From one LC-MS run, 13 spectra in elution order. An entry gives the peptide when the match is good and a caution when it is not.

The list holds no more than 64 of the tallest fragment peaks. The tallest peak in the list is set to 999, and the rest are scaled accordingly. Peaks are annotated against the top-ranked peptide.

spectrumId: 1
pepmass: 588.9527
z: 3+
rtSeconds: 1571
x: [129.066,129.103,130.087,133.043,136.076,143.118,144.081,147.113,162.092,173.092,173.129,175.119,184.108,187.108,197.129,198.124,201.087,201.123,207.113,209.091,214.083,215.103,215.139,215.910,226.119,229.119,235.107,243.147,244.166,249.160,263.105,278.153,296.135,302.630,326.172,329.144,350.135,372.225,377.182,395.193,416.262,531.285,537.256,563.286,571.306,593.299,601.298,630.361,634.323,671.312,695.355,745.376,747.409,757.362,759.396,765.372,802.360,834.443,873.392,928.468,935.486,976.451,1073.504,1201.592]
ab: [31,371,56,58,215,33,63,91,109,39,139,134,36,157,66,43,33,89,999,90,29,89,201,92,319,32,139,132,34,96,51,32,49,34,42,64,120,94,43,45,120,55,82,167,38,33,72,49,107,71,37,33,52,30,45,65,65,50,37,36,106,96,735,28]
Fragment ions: y1 +R 175.119 | y3 +QL 416.262 | y4 +D 531.285 | y5 +V 630.361 | y6 +E 759.396 | y8 +GC(+57.02) 976.451 | y9 +P 1073.504 | y9 2+ 537.256 | y10 +K 1201.592 | y10 2+ 601.298 | y13 2+ +DVN 765.372 | b2 +SF 235.107 | b3 +D 350.135 | a2 207.113 | int DV-CO 187.108 | int EV-CO 201.123 | int DV 215.103 | int EV 229.119 | int NK 243.147 | int DVN 329.144 | C(cam) immonium 133.043
Assignment: SFDVNKPGC(+57.02)EVDQLR selected as M+1, very strong, 99%
Formula: C74H118N22O26S | Cleavages seen: 10 of 14 | Protein match: protein-synthesizing GTPase (EmuJ_000490900, A0A068XYW2) | Observed mass: 1763.836 Da (M+1 peak) | Order not shown by the fragments: S1-F2, V4-N5, G8-C9, Q13-L14

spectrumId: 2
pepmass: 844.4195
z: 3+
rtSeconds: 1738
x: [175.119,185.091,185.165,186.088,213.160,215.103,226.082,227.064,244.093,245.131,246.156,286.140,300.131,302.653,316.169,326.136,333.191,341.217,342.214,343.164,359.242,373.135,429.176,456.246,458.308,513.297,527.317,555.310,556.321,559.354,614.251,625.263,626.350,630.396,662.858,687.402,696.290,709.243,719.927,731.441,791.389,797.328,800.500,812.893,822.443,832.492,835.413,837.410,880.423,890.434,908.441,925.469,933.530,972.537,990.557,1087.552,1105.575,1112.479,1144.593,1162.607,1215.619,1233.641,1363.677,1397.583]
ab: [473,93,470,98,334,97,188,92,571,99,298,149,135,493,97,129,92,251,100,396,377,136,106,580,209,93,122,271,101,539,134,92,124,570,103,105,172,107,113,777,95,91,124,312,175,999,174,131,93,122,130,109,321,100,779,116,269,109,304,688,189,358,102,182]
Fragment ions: y1 +R 175.119 | y2 +A 246.156 | y3 +L 359.242 | y4 +V 458.308 | y5 +T 559.354 | y6 +A 630.396 | y7 +T 731.441 | y8 +T 832.492 | y9 +T 933.530 | y10 +G 990.557 | y11 +D 1105.575 | y12 +G 1162.607 | y13 +A 1233.641 | b2 +LV 213.160 | b3 +Q 341.217 | b4 +D 456.246 | b5 +V 555.310 | b6 +A 626.350 | b9 +NNA 925.469 | y3-NH3 342.214 | y10-H2O 972.537 | y12-H2O 1144.593 | y13-H2O 1215.619 | b8-NH3 837.410 | b9-NH3 908.441 | a2 185.165 | a5 527.317 | int AN 186.088 | int DV 215.103 | int QD 244.093 | int DVA 286.140 | int ANN 300.131 | int VQD 343.164 | int NEE 373.135 | int NANE 429.176
Assignment: LVQDVANNANEEAGDGTTTATVLAR selected as M+1, very strong, 98%
Formula: C103H172N32O42 | Cleavages seen: 19 of 24 | Protein match: Heat shock protein 60 (EmuJ_001190900, A0A068XUP7) | Observed mass: 2530.237 Da (M+1 peak) | Order not shown by the fragments: L1-V2, N7-A9, N10-E12

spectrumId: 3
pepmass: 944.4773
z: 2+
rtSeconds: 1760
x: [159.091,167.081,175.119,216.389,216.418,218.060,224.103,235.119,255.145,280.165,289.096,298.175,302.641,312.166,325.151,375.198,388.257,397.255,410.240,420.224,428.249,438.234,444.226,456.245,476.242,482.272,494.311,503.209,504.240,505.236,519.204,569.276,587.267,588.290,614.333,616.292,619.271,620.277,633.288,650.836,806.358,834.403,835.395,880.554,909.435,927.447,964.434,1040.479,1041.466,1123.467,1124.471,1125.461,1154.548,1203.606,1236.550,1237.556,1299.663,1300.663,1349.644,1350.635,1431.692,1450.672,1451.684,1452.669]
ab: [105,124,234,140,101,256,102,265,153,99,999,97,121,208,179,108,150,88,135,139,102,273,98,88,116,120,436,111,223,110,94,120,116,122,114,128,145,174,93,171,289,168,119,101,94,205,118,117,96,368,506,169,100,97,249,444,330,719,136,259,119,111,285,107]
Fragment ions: y3 +HIK 397.255 | y4 +P 494.311 | y12 1299.663 | b5 456.245 | b4-H2O 325.151 | b5-H2O 438.234 | b6-H2O 569.276 | a5 428.249 | W immonium 159.091 | y12 isotope 1300.663
Assignment: TGPSLMPGGHAEAWPHIK selected as M+2, weak, 60%
Observed mass: 1886.940 Da (M+2 peak)

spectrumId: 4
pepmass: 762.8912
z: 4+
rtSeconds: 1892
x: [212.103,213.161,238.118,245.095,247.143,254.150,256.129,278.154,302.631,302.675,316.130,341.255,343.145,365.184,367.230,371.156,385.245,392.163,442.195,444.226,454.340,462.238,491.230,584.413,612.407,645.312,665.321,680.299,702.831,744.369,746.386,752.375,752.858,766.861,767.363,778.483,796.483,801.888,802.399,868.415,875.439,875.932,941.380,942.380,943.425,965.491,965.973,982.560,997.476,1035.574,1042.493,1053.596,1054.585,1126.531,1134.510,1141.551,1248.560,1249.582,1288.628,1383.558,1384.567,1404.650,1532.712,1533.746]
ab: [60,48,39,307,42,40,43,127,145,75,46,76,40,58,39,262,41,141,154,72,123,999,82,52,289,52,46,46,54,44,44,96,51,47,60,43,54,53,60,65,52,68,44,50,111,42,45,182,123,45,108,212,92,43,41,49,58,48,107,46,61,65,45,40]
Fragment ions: y2 +MK 278.154 | y3 +S 365.184 | y4 +P 462.238 | y7 +KYD 868.415 | y8 +E 997.476 | y9 +H 1134.510 | y10 +N 1248.560 | y12 +GV 1404.650 | y12 2+ 702.831 | y13 2+ +V 752.375 | y14 2+ +V 801.888 | y15 2+ +F 875.439 | y17 3+ +PM(+15.99) 665.321 | b3 +KVI 341.255 | b4 +I 454.340 | b6 +SA 612.407 | b8 +PS 796.483 | b10 +AD 982.560 | b11 +A 1053.596 | y4-H2O 444.226 | b8-H2O 778.483 | b11-H2O 1035.574 | a6 584.413 | p-CH4SO 4+ 746.386 | int VI 213.161 | int SAP-H2O 238.118 | int PM(+15.99) 245.095 | int FV 247.143 | int SAP 256.129 | int APM(+15.99) 316.130 | int PSAD 371.156 | int IISA 385.245 | int PM(+15.99)F 392.163 | int PSADA 442.195 | int PM(+15.99)FV 491.230
Assignment: KVIISAPSADAPM(+15.99)FVVGVNHEKYDPSMK selected as M+2, very strong, 99%
Formula: C136H216N34O41S2 | Cleavages seen: 17 of 27 | Protein match: Glyceraldehyde-3-phosphate dehydrogenase (EmuJ_000254600, A0A087W2E9) | Observed mass: 3047.536 Da (M+2 peak) | Order not shown by the fragments: K1-I3, S5-A6, P7-S8, A9-D10, P12-M13, G17-V18, K22-D24, M27-K28

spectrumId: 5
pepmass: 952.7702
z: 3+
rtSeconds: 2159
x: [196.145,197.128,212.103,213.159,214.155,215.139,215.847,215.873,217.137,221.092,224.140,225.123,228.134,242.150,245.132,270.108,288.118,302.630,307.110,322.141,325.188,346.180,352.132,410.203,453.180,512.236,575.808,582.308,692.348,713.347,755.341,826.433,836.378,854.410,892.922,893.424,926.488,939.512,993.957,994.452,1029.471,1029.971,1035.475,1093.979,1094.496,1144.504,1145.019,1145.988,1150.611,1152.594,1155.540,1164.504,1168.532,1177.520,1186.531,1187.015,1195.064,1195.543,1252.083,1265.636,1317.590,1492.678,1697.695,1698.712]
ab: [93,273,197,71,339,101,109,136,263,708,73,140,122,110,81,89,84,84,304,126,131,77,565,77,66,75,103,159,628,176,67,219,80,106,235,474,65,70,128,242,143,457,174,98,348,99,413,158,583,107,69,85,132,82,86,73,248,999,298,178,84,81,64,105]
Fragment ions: y5 692.348 | y8 +PMD 1035.475 | y9 +E 1164.504 | y13 2+ 836.378 | y14 2+ +L 892.922 | y16 2+ +SD 993.957 | y17 2+ +A 1029.471 | y18 2+ +E 1093.979 | y19 2+ +T 1144.504 | y20 2+ +T 1195.064 | b2 +GY 221.092 | b3 +M 352.132 | y20-NH3 2+ 1186.531 | int EAS-H2O 270.108 | int EAS 288.118 | int MIT 346.180 | y14 2+ isotope 893.424 | y16 2+ isotope 994.452 | y17 2+ isotope 1029.971
Assignment: GYMITTEASDLYSTREPMDQFNQR selected as M+3, very strong, 99%
Formula: C121H185N33O43S2 | Cleavages seen: 12 of 23 | Protein match: 26S proteasome regulatory subunit RPN3 (EmuJ_000395500, A0A068Y3Q4) | Observed mass: 2855.289 Da (M+3 peak) | Order not shown by the fragments: G1-Y2, S9-D10, Y12-R15, P17-D19, Q20-R24

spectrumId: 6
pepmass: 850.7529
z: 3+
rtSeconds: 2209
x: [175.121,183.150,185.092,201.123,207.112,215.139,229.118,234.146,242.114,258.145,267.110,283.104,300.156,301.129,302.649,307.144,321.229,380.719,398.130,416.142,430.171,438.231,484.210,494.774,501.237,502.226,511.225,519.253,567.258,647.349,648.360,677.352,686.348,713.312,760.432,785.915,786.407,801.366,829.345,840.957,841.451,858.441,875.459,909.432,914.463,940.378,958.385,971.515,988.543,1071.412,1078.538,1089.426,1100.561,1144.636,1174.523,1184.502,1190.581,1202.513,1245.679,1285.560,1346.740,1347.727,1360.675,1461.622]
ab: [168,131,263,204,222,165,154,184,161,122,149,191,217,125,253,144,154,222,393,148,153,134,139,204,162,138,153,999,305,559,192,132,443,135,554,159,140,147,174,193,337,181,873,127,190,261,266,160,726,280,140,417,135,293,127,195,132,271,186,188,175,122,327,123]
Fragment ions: y2 +SK 234.146 | y5 +GNN 519.253 | y6 +K 647.349 | y7 +L 760.432 | y7 2+ 380.719 | y8 +D 875.459 | y8 2+ 438.231 | y9 +I 988.543 | y9 2+ 494.774 | y11 +GV 1144.636 | y12 +T 1245.679 | y13 +T 1346.740 | b4 416.142 | b7 +LYH 829.345 | b8 +E 958.385 | b9 +M 1089.426 | b10 +I 1202.513 | b13 +TTG 1461.622 | y5-H2O 501.237 | y5-NH3 502.226 | y8-NH3 858.441 | y9-NH3 971.515 | b3-H2O 283.104 | b4-H2O 398.130 | b8-H2O 940.378 | b9-H2O 1071.412 | b10-H2O 1184.502 | b11-H2O 1285.560 | a10 1174.523 | int DL-CO 201.123 | int IT 215.139 | int DL 229.118 | int TGV 258.145 | int HE 267.110 | int YH 301.129 | int YHE 430.171
Assignment: EGNDLYHEMITTGVIDLKGNNSK selected as M+2, very strong, 99%
Formula: C108H174N30O39S | Cleavages seen: 14 of 22 | Protein match: ATP synthase subunit beta (EmuJ_000752000, A0A068YCF1) | Observed mass: 2549.237 Da (M+2 peak) | Order not shown by the fragments: E1-D4, L5-H7, G19-N21, S22-K23

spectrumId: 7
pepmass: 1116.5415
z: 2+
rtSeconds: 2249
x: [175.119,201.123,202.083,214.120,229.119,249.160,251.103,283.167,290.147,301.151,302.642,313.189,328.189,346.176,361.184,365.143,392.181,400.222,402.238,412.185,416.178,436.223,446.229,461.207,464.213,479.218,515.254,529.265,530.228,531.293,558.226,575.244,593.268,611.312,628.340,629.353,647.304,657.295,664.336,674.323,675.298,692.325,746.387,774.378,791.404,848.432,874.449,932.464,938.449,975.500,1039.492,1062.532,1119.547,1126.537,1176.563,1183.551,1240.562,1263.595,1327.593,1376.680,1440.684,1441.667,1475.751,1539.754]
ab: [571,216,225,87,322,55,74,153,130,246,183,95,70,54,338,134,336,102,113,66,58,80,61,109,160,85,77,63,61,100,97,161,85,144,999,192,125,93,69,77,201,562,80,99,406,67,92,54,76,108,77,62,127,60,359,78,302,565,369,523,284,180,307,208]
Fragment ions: y1 +R 175.119 | y2 +D 290.147 | y3 +A 361.184 | y5 +GI 531.293 | y6 +P 628.340 | y8 +M(+15.99)Y 938.449 | y9 +T 1039.492 | y10 +S 1126.537 | y11 +G 1183.551 | y12 +G 1240.562 | y13 +S 1327.593 | y15 +VL 1539.754 | b2 +DL 229.119 | b3 +Y 392.181 | b4 +S 479.218 | b6 +NV 692.325 | b7 +V 791.404 | b14 1440.684 | y6-NH3 611.312 | y8-CH4SO 874.449 | y10-CH4SO 1062.532 | y11-CH4SO 1119.547 | y12-CH4SO 1176.563 | y13-CH4SO 1263.595 | y14-CH4SO 1376.680 | y15-CH4SO 1475.751 | b4-H2O 461.207 | b5-H2O 575.244 | b6-H2O 674.323 | b6-NH3 675.298 | b7-NH3 774.378 | a2 201.123 | a6 664.336 | int SN 202.083 | int NV 214.120 | int YS 251.103 | int SNV 301.151 | int NVV 313.189 | int SNVV 400.222 | int YSNV 464.213
Assignment: DLYSNVVLSGGSTM(+15.99)YPGIADR selected as M+1, very strong, 99%
Formula: C96H151N25O34S | Cleavages seen: 17 of 20 | Observed mass: 2231.068 Da (M+1 peak) | Order not shown by the fragments: D1-L2, N5-V6, G17-I18

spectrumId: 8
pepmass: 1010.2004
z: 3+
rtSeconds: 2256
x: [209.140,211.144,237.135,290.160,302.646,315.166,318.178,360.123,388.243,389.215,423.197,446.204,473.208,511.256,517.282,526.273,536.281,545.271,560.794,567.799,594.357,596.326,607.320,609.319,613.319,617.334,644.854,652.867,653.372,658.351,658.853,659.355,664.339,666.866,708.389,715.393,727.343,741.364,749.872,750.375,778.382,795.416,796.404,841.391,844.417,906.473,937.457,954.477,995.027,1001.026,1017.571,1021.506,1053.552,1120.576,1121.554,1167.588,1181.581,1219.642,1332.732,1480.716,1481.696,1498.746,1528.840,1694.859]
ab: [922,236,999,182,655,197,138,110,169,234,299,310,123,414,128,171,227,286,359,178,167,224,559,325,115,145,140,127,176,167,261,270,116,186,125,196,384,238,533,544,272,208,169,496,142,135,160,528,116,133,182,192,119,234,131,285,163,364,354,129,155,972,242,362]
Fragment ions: y3 +GNK 318.178 | y4 +A 389.215 | y5 +H 526.273 | y8 +GGS 727.343 | y9 +N 841.391 | y10 +L 954.477 | y11 +V 1053.552 | y12 +N 1167.588 | y15 +PSF 1498.746 | y15 2+ 749.872 | y17 +PV 1694.859 | b2 +HV 237.135 | b4 +AD 423.197 | b5 +L 536.281 | b6 +A 607.320 | b7 +G 664.339 | b8 +N 778.382 | b9 +K 906.473 | b10 +D 1021.506 | b10 2+ 511.256 | b11 +V 1120.576 | b11 2+ 560.794 | b12 +V 1219.642 | b13 +L 1332.732 | b13 2+ 666.866 | b14 2+ +P 715.393 | b15 +V 1528.840 | y10-NH3 937.457 | y15-H2O 1480.716 | y15-NH3 1481.696 | y15-NH3 2+ 741.364 | y20-NH3 2+ 995.027 | b3-H2O 290.160 | b13-NH3 2+ 658.351 | a2 209.140 | int LP 211.144 | int PSFN 446.204 | int PSFNV 545.271 | b13-NH3 2+ isotope 658.853 | b13-NH3 2+ 2nd isotope 659.355 | y15 2+ isotope 750.375
Assignment: HVADLAGNKDVVLPVPSFNVLNGGSHAGNK selected as M+2, very strong, 99%
Formula: C133H212N40O41 | Cleavages seen: 21 of 29 | Protein match: Enolase (EmuJ_000514200, A0A068Y6F2) | Observed mass: 3027.579 Da (M+2 peak) | Order not shown by the fragments: H1-V2, A3-D4, P16-F18, G23-S25, G28-K30

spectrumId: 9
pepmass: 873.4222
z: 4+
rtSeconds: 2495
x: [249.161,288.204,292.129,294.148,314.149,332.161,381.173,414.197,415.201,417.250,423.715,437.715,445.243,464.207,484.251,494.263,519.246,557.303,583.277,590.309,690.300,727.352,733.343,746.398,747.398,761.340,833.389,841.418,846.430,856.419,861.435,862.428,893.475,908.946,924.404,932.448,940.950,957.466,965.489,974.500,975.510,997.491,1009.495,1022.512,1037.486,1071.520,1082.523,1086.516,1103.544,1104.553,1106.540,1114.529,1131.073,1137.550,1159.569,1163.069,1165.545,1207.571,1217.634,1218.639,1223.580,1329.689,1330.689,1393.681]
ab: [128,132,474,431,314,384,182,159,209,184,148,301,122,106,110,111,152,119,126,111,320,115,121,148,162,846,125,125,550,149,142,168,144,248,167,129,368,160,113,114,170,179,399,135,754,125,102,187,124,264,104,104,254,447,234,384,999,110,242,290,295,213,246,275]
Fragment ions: y2 +M(+15.99)K 294.148 | y4 +SI 494.263 | y7 +TFN 856.419 | y8 +T 957.466 | y9 +E 1086.516 | y10 +H 1223.580 | y12 +GI 1393.681 | y17 2+ 940.950 | y18 2+ +L 997.491 | y20 2+ +SF 1114.529 | y21 2+ +P 1163.069 | y27 3+ 1009.495 | b3 +FRC(+57.02) 464.207 | b5 +PE 690.300 | b6 +A 761.340 | b6 2+ 381.173 | b7 2+ +L 437.715 | b8 +Y 1037.486 | b8 2+ 519.246 | b9 +Q 1165.545 | b9 2+ 583.277 | y8-CH4SO 893.475 | y9-CH4SO 1022.512 | y10-CH4SO 1159.569 | y17-CH4SO 2+ 908.946 | y18-CH4SO 2+ 965.489 | y21-CH4SO 2+ 1131.073 | a6 733.343 | a9 1137.550 | int YQ 292.129 | int PSF-H2O 314.149 | int PSF 332.161 | int PSFL 445.243
Assignment: FRC(+57.02)PEALYQPSFLGMEAVGIHETTFNSIM(+15.99)K selected as M+1, very strong, 99%
Formula: C156H237N39O46S3 | Cleavages seen: 16 of 29 | Protein match: Actin cytoplasmic type 5 (EmuJ_000036300, A0A087VX00) | Observed mass: 3489.660 Da (M+1 peak) | Order not shown by the fragments: F1-C3, P4-E5, S11-F12, G14-V18, G19-I20, T24-N26, S27-I28, M29-K30

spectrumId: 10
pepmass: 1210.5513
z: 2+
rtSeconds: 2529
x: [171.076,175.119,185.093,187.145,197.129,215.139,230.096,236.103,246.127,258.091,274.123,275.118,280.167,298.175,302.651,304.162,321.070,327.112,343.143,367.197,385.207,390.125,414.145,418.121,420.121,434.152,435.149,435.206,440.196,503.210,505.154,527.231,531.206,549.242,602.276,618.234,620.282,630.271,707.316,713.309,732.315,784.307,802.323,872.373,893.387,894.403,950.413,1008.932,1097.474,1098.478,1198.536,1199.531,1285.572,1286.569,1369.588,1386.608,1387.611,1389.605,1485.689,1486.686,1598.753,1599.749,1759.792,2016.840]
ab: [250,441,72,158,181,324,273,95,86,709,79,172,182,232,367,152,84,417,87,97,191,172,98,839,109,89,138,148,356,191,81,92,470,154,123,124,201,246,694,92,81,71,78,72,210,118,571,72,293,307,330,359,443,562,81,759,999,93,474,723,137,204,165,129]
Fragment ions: y1 +R 175.119 | y2 +E 304.162 | y3 +M 435.206 | y4 +N 549.242 | y5 +A 620.282 | y6 +S 707.316 | y7 +W 893.387 | y8 +G 950.413 | y9 +F 1097.474 | y10 +T 1198.536 | y11 +S 1285.572 | y12 +T 1386.608 | y13 +V 1485.689 | y14 +I 1598.753 | b2 +LT 215.139 | y5-H2O 602.276 | y12-NH3 1369.588 | b2-H2O 197.129 | b3-H2O 298.175 | b4-H2O 385.207 | b7-H2O 802.323 | a2 187.145 | int PC(+57.02)C(+57.02) 418.121 | int C(+57.02)C(+57.02)I 434.152 | int SPC(+57.02)C(+57.02) 505.154 | int PC(+57.02)C(+57.02)I 531.206 | int PC(+57.02)C(+57.02)IV 630.271 | y9 isotope 1098.478 | y10 isotope 1199.531 | y11 isotope 1286.569 | y12 isotope 1387.611 | y13 isotope 1486.686 | y14 isotope 1599.749
Assignment: LTTSPC(+57.02)C(+57.02)IVTSTFGWSANMER selected as M+2, very strong, 99%
Formula: C102H160N28O34S3 | Cleavages seen: 15 of 20 | Protein match: Heat shock protein 90 (EmuJ_000008700, A0A087VWA8) | Observed mass: 2419.088 Da (M+2 peak) | Order not shown by the fragments: L1-T2, T3-C7

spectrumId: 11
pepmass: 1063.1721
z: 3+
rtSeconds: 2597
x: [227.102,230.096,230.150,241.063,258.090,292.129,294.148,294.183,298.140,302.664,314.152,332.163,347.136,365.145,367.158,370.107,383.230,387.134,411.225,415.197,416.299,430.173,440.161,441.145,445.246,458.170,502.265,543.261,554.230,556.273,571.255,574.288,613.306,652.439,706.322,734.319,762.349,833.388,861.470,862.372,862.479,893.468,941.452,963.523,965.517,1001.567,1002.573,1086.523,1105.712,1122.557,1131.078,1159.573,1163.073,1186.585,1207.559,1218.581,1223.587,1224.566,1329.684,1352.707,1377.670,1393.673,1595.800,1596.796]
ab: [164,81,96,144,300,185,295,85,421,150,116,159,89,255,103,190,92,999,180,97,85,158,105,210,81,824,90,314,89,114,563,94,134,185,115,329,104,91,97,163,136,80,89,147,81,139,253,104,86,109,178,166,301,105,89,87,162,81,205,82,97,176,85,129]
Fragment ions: y2 +M(+15.99)K 294.148 | y9 1086.523 | y10 +H 1223.587 | y12 +GI 1393.673 | y21 2+ 1163.073 | b2 +C(+57.02)P 258.090 | b3 +E 387.134 | b4 +A 458.170 | b5 +L 571.255 | b6 +Y 734.319 | b7 +Q 862.372 | y2-CH4SO 230.150 | y8-CH4SO 893.468 | y10-CH4SO 1159.573 | y12-CH4SO 1329.684 | y22-NH3 2+ 1218.581 | b4-H2O 440.161 | b22-H2O 2+ 1207.559 | a2 230.096 | a4 430.173 | a5 543.261 | a6 706.322 | int PE 227.102 | int YQ 292.129 | int PEA 298.140 | int PSF-H2O 314.152 | int PSF 332.163 | int PEAL 411.225 | int PSFL 445.246 | int LYQP 502.265 | int PEALY 574.288
Assignment: C(+57.02)PEALYQPSFLGMEAVGIHETTFNSIM(+15.99)K selected as M+1, strong, 90%
Formula: C141H216N34O44S3 | Cleavages seen: 10 of 27 | Protein match: Actin cytoplasmic type 5 (EmuJ_000036300, A0A087VX00) | Observed mass: 3186.494 Da (M+1 peak) | Order not shown by the fragments: C1-P2, P8-V16, G17-I18, E20-I26, M27-K28

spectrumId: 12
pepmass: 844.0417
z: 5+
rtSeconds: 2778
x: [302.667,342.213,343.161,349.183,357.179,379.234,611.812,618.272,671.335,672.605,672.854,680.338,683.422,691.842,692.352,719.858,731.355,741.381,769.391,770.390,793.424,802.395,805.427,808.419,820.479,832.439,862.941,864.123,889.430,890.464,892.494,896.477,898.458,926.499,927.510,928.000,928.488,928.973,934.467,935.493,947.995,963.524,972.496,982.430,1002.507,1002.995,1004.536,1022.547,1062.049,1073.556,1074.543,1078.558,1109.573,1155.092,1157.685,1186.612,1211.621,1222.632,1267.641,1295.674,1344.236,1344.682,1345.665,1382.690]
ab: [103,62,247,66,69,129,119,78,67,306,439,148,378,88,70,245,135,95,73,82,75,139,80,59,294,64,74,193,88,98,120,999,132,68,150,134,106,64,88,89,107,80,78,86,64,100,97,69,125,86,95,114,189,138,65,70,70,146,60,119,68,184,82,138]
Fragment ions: y6 683.422 | y6 2+ 342.213 | y7 +H 820.479 | y8 +D 935.493 | y9 +S 1022.547 | y10 +S 1109.573 | y11 +L 1222.632 | y12 +C(+57.02) 1382.690 | y12 2+ 691.842 | y13 2+ +V 741.381 | y14 2+ +K 805.427 | y15 2+ +D 862.941 | y16 2+ +A 898.458 | y17 2+ +V 947.995 | y18 2+ +L 1004.536 | y19 2+ +D 1062.049 | y20 2+ +W 1155.092 | y20 3+ 770.390 | y21 2+ +L 1211.621 | y23 2+ +PA 1295.674 | y23 3+ 864.123 | y24 3+ +P 896.477 | b3 +VNE 343.161 | b11 1186.612 | b13 +TG 1344.682 | int NEL 357.179 | int LAPP 379.234 | int PPALWD 680.338
Assignment: VNELTGIKESDTGLAPPALWDLVADKVC(+57.02)LSSDHPLQVAR selected as M+1, very strong, 99%
Formula: C185H300N50O60S | Cleavages seen: 21 of 38 | Protein match: 26S proteasome regulatory subunit 7 (EmuJ_000119000, A0A087VYW8) | Observed mass: 4215.172 Da (M+1 peak) | Order not shown by the fragments: V1-E3, L4-D11, T12-G13, L14-A15, P17-A18, P34-R39

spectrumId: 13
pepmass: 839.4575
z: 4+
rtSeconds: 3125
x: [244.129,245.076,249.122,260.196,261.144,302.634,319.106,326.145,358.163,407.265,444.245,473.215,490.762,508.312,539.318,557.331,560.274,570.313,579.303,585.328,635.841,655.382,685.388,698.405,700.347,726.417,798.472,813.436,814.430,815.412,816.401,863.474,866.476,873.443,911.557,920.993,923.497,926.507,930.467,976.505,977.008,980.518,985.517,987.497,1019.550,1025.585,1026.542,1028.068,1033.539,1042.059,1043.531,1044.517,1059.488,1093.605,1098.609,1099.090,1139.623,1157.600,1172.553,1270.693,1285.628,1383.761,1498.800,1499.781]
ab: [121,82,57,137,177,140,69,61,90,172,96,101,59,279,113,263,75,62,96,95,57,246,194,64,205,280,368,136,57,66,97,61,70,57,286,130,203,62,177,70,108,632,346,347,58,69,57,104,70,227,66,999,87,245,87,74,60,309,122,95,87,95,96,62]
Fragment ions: y2 +LK 260.196 | y3 +F 407.265 | y4 +T 508.312 | y5 +F 655.382 | y6 +A 726.417 | y7 +M(+15.99) 873.443 | y8 +G 930.467 | y9 +G 987.497 | y10 +G 1044.517 | y11 +I 1157.600 | y11 2+ 579.303 | y15 2+ 814.430 | b4 444.245 | b5 +I 557.331 | b6 +Q 685.388 | b7 +L 798.472 | b8 +I 911.557 | b11 +NNM 1270.693 | b11 2+ 635.841 | b12 +L 1383.761 | b13 +D 1498.800 | b15 2+ +KV 863.474 | b16 2+ +D 920.993 | b17 2+ +E 985.517 | b18 2+ +L 1042.059 | b19 2+ +I 1098.609 | y8-CH4SO 866.476 | y9-CH4SO 923.497 | y10-CH4SO 980.518 | y11-CH4SO 1093.605 | b5-H2O 539.318 | b17-H2O 2+ 976.505 | b17-NH3 2+ 977.008 | b18-NH3 2+ 1033.539 | int DK 244.129 | int DE 245.076 | int FT 249.122 | int GGGM(+15.99) 319.106 | int DEL 358.163 | int INNM 473.215
Assignment: VTDKIQLINNMLDKVDELIIGGGM(+15.99)AFTFLK selected as M+2, very strong, 99%
Formula: C151H250N36O45S2 | Cleavages seen: 22 of 29 | Protein match: Phosphoglycerate kinase (EmuJ_001043100, A0A068YDR2) | Observed mass: 3353.801 Da (M+2 peak) | Order not shown by the fragments: V1-K4, N9-M11, K14-V15, L29-K30

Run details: The sample analysed here came from Echinococcus multilocularis. The study characterises the proteome of in vitro grown Echinococcus multilocularis metacestodes, comparing vesicle tissue, vesicle fluid and conditioned culture medium, plus vesicle fluid from infected mice, and uses targeted proteomics to follow uptake of HA-tagged antigen B subunits. Conditions of this sample: material: metacestode vesicle tissue; method: nanoLC C18, Q Exactive, data-dependent label-free. enzyme=trypsin. Dissociation method: HCD.